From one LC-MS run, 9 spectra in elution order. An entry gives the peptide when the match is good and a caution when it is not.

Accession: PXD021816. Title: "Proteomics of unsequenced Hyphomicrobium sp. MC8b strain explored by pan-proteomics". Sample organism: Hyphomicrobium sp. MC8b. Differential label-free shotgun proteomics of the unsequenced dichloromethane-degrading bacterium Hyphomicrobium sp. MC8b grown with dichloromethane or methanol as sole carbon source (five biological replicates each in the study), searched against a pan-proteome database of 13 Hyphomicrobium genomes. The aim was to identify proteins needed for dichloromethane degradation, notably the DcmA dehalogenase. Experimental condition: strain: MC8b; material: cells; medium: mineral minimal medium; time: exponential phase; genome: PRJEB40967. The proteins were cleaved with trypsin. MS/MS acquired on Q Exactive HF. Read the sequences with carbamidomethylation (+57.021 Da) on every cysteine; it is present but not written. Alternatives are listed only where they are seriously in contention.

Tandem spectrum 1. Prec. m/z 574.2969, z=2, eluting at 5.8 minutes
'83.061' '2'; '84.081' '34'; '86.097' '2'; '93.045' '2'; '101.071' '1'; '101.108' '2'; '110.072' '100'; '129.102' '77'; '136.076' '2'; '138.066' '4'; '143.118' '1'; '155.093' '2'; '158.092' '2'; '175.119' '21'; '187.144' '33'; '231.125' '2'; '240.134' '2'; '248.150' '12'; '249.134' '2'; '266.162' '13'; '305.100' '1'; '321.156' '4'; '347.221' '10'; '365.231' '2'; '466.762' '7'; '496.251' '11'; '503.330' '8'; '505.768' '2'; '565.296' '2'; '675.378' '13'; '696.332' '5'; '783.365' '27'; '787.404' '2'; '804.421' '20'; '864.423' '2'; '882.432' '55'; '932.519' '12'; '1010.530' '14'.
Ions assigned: y1 at 175.119 | y4 at 496.251 | y6 at 696.332 | y7 at 783.365 | y8 at 882.432 | y9 at 1010.530 | y9 2+ at 505.768 | b2 at 266.162 | b3 at 365.231 | y1-NH3 at 158.092 | y2-NH3 at 321.156 | y8-H2O at 864.423 | b2-H2O at 248.150 | b2-NH3 at 249.134 | b3-H2O at 347.221 | precursor-H2O 2+ at 565.296 | imm. K-NH3 at 84.081 | imm. K at 101.108 | imm. H at 110.072 | imm. Y at 136.076
Proposed sequence: HKVSAT(+27.99)GTYR, 0.85
Elemental formula: C49H78N16O16 | Calculated monoisotopic mass: 1146.5782 Da | Backbone bonds with an ion: 6 of 9

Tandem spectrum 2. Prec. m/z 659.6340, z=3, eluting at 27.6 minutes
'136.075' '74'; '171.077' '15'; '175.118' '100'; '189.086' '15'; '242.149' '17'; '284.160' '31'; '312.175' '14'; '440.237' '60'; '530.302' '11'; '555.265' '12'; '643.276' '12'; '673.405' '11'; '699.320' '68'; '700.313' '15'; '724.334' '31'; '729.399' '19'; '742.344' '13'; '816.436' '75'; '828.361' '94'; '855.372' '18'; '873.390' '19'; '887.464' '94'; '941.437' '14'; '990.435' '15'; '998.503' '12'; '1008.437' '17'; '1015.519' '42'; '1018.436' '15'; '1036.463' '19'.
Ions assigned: no assignments
Proposed sequence: no peptide assigned

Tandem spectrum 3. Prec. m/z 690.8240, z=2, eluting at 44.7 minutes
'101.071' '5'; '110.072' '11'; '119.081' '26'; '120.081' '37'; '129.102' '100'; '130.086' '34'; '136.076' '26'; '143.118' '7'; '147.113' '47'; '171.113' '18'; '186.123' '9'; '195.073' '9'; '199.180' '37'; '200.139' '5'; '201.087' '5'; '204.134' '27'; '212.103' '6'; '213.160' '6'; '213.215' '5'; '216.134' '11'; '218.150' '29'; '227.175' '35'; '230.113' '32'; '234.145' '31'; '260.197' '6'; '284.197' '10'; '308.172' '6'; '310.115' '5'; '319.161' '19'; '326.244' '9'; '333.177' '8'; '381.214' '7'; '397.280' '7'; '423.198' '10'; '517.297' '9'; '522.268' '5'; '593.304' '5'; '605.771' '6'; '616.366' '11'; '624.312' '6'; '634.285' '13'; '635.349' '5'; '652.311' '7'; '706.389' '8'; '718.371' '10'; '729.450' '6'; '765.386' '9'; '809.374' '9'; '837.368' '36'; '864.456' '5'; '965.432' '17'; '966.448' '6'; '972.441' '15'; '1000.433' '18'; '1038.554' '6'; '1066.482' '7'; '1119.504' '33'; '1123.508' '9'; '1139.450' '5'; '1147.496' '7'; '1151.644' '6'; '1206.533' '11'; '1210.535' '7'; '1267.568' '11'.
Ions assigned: y1 at 147.113 | y2 at 234.145 | y3 at 381.214 | y9 at 965.432 | y10 at 1066.482 | y11 at 1123.508 | y12 at 1210.535 | y12 2+ at 605.771 | y13 at 1267.568 | y13 2+ at 634.285 | b2 at 171.113 | b10 at 837.368 | b11 at 1000.433 | b12 at 1147.496 | y1-H2O at 129.102 | y1-NH3 at 130.086 | y2-H2O at 216.134 | a2 at 143.118 | a10 at 809.374 | a11 at 972.441 | a12 at 1119.504 | internal TGA-H2O at 212.103 | internal TGA at 230.113 | imm. F at 120.081 | imm. Y at 136.076
Proposed sequence: LGSGTGAAAEYFSK and a sodium ion in place of a proton (+21.982 Da), position not fixed by the fragments, 0.90

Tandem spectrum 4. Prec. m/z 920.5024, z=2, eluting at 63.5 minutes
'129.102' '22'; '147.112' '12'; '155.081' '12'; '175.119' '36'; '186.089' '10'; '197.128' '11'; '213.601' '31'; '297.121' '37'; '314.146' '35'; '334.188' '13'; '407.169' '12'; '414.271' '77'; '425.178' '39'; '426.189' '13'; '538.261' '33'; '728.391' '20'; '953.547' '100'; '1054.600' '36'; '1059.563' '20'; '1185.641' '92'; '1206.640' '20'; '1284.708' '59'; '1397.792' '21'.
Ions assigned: y1 at 175.119 | y8 at 953.547 | y9 at 1054.600 | y10 at 1185.641 | y11 at 1284.708 | y12 at 1397.792 | b2 at 186.089 | b3 at 314.146 | b3-NH3 at 297.121 | b4-NH3 at 425.178 | b5-NH3 at 538.261 | b11-H2O at 1206.640
Proposed sequence: QGQQLVMTPQLQQAIR via the M+1 peak, 0.99
Elemental formula: C78H135N25O24S | Calculated monoisotopic mass: 1837.9833 Da | Backbone bonds with an ion: 8 of 15

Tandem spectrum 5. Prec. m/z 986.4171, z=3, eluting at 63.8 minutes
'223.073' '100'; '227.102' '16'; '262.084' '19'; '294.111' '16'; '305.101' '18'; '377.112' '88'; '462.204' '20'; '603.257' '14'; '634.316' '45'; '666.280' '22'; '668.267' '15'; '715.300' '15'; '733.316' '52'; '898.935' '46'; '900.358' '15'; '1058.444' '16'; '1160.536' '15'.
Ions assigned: y2 at 223.073 | y3 at 294.111 | y6 at 668.267 | b2 at 262.084 | b3 at 377.112 | b6 at 733.316 | y12-CH4SO at 1058.444 | b6-H2O at 715.300 | internal PE at 227.102
Proposed sequence: TCDIKDPSQNINWTCPEGGGGPNYAGM(+15.99) via the M+2 peak, 0.45; alternatively TCDIKDPSQNIN(+0.98)WTCPEGGGGPNYAGM(+15.99) via the M+1 peak, 0.05

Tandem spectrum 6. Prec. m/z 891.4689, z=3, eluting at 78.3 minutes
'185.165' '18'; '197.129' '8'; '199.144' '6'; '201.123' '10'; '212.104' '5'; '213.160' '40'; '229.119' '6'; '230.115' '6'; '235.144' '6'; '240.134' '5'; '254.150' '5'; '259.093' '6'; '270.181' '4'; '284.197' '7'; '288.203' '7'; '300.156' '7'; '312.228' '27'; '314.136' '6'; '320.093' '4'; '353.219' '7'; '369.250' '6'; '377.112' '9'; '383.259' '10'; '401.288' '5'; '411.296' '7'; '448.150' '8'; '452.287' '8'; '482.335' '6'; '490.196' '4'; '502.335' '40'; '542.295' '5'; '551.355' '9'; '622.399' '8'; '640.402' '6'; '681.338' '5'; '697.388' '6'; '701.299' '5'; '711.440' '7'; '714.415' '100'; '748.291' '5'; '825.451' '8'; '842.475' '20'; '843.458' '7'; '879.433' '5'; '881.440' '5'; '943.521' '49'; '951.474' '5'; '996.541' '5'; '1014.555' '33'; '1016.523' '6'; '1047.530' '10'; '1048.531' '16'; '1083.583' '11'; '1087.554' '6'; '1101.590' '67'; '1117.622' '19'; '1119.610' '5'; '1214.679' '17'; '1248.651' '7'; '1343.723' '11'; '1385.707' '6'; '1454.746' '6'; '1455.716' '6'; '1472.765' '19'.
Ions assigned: no assignments
Proposed sequence: not identified

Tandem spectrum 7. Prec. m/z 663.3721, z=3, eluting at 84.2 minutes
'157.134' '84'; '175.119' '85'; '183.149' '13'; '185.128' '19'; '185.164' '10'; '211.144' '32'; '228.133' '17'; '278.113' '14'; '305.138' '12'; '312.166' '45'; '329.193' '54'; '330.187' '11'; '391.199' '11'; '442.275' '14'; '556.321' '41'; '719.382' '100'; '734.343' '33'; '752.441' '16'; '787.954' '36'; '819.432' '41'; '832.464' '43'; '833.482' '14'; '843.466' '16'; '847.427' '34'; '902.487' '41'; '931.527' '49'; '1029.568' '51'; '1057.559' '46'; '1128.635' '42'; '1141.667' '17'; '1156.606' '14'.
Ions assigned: no assignments
Proposed sequence: unidentified

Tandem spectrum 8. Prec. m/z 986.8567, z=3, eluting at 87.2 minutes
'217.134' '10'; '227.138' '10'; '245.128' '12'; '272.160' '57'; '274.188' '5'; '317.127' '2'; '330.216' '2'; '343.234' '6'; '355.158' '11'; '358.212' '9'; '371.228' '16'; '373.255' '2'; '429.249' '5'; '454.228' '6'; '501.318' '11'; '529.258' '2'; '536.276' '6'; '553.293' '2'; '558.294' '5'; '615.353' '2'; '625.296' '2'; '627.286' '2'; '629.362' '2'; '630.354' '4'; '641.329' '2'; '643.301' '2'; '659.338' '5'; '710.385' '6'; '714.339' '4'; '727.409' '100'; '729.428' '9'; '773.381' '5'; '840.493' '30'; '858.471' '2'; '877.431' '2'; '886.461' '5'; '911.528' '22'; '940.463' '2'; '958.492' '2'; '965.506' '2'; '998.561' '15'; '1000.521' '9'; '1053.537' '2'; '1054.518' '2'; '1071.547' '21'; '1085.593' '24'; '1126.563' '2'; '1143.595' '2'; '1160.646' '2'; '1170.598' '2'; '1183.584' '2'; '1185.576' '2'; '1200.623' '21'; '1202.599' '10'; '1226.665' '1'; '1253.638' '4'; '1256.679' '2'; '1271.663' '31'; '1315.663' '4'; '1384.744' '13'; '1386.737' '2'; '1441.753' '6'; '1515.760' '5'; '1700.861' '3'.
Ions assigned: y2 at 274.188 | y3 at 373.255 | y4 at 501.318 | y5 at 630.354 | y6 at 727.409 | y7 at 840.493 | y8 at 911.528 | y9 at 998.561 | y10 at 1085.593 | y11 at 1200.623 | y12 at 1271.663 | y13 at 1384.744 | y14 at 1515.760 | y16 at 1700.861 | b6 at 615.353 | b12 at 1143.595 | b13 at 1256.679 | b15 at 1441.753 | y6-NH3 at 710.385 | y11-NH3 at 1183.584 | y12-H2O at 1253.638 | internal IP(+15.99) at 227.138 | internal SAL at 272.160 | internal NAM at 317.127 | internal PEQ at 355.158 | internal PEQV at 454.228 | internal PEQVV at 553.293
Proposed sequence: GAIIP(+15.99)FIAETGGINAMIADSSALPEQVVR via the M+2 peak, 0.99
Elemental formula: C130H214N34O42S | Calculated monoisotopic mass: 2955.5376 Da | Backbone bonds with an ion: 16 of 28

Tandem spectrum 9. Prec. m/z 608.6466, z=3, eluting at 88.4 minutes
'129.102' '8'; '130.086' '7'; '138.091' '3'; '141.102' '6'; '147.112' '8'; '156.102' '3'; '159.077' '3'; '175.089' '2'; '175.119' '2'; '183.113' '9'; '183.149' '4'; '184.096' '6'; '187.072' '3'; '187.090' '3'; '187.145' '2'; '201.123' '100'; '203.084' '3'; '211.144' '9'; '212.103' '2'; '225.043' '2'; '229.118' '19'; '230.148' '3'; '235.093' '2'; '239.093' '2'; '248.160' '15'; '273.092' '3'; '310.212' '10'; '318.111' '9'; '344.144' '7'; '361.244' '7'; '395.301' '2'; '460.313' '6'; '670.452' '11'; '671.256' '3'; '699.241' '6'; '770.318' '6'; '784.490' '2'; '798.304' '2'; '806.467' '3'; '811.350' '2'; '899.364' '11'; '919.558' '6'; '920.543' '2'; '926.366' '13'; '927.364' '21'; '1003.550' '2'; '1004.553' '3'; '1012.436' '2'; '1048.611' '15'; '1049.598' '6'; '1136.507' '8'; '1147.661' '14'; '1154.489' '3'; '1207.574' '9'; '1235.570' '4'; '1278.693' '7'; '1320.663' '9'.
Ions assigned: y1 at 147.112 | y2 at 248.160 | y3 at 361.244 | y4 at 460.313 | y6 at 670.452 | y7 at 784.490 | y9 at 1048.611 | y10 at 1147.661 | b2 at 229.118 | b3 at 344.144 | b8 at 927.364 | b10 at 1154.489 | y1-H2O at 129.102 | y1-NH3 at 130.086 | y2-H2O at 230.148 | a2 at 201.123 | a8 at 899.364 | internal DA-CO at 159.077 | internal AM-CO at 175.089 | internal PL-CO at 183.149 | internal DA at 187.072 | internal AM at 203.084 | internal PL at 211.144 | internal NP at 212.103 | internal PLV at 310.212 | internal DAM at 318.111
Proposed sequence: DLDAMMVEINPLVITK with a sodium ion in place of a proton (+21.982 Da) (unlocalised), 0.90